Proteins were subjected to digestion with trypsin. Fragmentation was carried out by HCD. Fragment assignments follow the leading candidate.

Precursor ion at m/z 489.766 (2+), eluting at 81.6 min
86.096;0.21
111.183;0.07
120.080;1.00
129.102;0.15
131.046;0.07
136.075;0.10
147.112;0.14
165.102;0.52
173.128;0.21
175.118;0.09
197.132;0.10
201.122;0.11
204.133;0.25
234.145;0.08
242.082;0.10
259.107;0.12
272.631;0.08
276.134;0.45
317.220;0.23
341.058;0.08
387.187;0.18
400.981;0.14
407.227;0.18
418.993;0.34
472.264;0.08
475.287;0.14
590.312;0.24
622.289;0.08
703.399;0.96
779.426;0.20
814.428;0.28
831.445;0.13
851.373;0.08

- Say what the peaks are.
  86.096 is immonium L/I | 120.080 is immonium F | 129.102 is y1-H2O | 147.112 is y1 | 204.133 is y2 | 259.107 is b2-NH3 | 276.134 is b2 | 317.220 is y3 | 387.187 is int. LDSA | 407.227 is y8-H2O++ | 475.287 is y5 | 590.312 is y6 | 703.399 is y7 | 814.428 is y8-NH3 | 831.445 is y8

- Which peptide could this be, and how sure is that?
  FQLDSALGK, probability 99%

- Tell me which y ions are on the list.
  y1, y2, y3, y5, y6, y7 and y8.